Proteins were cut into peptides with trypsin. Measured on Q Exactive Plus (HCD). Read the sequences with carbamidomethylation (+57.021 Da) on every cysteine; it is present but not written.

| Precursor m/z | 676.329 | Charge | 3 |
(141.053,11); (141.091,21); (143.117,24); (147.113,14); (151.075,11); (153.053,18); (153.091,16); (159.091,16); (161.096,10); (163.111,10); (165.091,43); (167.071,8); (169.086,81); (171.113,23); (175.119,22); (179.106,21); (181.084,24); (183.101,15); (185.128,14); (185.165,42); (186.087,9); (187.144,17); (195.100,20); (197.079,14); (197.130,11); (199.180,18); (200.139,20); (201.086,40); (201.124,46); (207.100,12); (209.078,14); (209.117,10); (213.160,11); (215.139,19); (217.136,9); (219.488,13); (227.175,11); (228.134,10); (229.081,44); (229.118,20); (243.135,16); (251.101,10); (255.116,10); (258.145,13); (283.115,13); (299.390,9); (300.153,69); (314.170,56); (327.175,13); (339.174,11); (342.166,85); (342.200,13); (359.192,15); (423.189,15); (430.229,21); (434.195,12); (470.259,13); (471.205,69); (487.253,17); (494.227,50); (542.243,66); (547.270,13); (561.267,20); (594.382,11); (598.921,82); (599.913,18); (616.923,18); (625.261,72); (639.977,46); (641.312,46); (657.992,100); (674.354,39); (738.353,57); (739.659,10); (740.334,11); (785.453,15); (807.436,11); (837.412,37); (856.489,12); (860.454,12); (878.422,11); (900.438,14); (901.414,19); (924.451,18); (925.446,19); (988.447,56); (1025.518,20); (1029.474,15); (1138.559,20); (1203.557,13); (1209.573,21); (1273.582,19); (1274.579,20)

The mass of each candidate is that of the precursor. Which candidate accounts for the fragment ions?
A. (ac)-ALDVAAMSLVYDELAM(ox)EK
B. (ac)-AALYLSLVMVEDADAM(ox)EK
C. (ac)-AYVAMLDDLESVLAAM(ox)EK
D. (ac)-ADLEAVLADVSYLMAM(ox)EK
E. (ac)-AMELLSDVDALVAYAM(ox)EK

D
Matching the b and y ions to the spectrum gives 4 for A, 3 for B, 3 for C, 13 for D and 3 for E.

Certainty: 99%
Ion assignments:
  147.113 y1
  201.086 a2
  229.081 b2
  258.145 y2-H2O
  300.153 internal EAV
  314.170 a3
  342.166 b3
  359.192 y3-CH4SO
  423.189 y3
  430.229 y4-CH4SO
  471.205 b4
  494.227 y4
  542.243 b5
  561.267 y5-CH4SO
  625.261 y5
  641.312 b6
  674.354 y6-CH4SO
  738.353 y6
  837.412 y7-CH4SO
  901.414 y7
  924.451 y8-CH4SO
  988.447 y8
  1209.573 y11-CH4SO
  1273.582 y11
  1274.579 y11 isotope